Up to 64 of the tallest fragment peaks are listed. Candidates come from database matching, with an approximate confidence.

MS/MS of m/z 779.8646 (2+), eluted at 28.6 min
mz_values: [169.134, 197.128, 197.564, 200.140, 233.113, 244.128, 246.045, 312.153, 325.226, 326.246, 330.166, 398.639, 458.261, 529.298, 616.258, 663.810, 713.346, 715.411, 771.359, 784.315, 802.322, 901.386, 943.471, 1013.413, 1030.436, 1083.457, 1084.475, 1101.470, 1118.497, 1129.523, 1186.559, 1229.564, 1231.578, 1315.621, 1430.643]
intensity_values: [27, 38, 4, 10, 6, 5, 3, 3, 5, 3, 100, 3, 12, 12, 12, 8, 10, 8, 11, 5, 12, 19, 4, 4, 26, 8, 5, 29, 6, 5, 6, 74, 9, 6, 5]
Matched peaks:
PV-CO internal	169.134
PV internal	197.128
AK internal	200.140
y2	233.113
b2	244.128
y3-H2O	312.153
KPV internal	325.226
y3	330.166
y4	458.261
y5	529.298
b6	616.258
b13 2+	663.810
b14 2+	713.346
prec-NH3 2+	771.359
b8-H2O	784.315
b8	802.322
b9	901.386
y9	943.471
b10-NH3	1013.413
b10	1030.436
b11-H2O	1083.457
b11	1101.470
y12	1186.559
b12	1229.564
Proposed peptide: KDEGGEGEVEAKPVD [0.99]
Molecular formula: C64H103N17O28; Theoretical neutral mass: 1557.7158 Da; Precursor mass error: -0.8 ppm; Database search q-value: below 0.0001; From protein: Chaperone protein DnaK (dnaK, O67118); Residues: 618-632; Organism: Aquifex aeolicus; Neutral mass: 1557.715 Da; Order not shown by the fragments: K1-D2, G4-E6, G7-E8

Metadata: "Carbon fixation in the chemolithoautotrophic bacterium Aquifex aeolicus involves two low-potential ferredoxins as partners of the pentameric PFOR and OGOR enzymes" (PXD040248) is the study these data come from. The sample comes from Aquifex aeolicus. Recorded for this sample: strain: VF5; material: cells; medium: SME mineral medium with thiosulfate under H2/CO2; time: late exponential phase; extract: total protein extract (5% SDS), S-Trap digestion. Peptides were produced with trypsin as the protease. The measurements used Q Exactive as the mass spectrometer and HCD for fragmentation.